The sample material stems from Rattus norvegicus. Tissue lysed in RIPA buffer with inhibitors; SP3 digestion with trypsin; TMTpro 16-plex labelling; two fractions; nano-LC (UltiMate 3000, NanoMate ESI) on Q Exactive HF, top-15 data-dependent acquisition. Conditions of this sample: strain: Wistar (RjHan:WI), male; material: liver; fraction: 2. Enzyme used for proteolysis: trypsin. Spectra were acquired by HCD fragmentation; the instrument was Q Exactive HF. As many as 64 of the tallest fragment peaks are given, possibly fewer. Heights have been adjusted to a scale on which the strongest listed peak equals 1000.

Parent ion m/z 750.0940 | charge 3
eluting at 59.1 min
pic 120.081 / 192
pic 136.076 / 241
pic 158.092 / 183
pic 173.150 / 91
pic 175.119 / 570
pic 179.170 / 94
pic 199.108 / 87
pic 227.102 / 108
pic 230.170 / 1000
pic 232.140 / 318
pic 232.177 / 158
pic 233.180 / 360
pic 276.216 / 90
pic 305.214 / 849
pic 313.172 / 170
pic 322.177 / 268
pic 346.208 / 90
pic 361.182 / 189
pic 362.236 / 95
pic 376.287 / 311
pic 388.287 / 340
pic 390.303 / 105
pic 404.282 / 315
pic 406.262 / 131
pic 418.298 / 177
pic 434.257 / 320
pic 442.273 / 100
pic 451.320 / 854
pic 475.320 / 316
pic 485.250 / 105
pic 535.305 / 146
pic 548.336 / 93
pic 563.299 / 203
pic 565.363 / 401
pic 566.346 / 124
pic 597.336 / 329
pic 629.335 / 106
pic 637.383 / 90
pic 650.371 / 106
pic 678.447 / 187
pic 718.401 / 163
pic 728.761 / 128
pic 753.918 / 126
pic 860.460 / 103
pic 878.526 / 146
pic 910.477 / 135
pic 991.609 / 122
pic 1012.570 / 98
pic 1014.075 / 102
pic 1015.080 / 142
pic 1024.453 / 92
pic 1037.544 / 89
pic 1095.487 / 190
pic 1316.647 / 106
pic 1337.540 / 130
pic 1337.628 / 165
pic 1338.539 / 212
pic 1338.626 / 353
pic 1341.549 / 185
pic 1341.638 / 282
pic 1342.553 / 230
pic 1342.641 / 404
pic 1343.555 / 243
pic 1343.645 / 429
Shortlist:
#1 [TMTpro]-EEM[Oxidation]K[TMTpro]DIEALNK[TMTpro] (confidence 99%)
Precursor mass error: -0.0 ppm | Intensity explained: 26% | Bonds covered: 7 of 10 | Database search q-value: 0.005 | Source protein: Aldo-keto reductase family 1 member D1 (Akr1d1, P31210) | Species: Rattus norvegicus | Stretches of unproven order: M3-D5, E7-A8
Fragment ions:
451.320,y1
565.363,y2
678.447,y3
878.526,y5
991.609,y6
434.257,b1
563.299,b2
629.335,b5^2
548.336,y2-17
406.262,a1
535.305,a2
728.761,prec-64^3
305.214,whole tag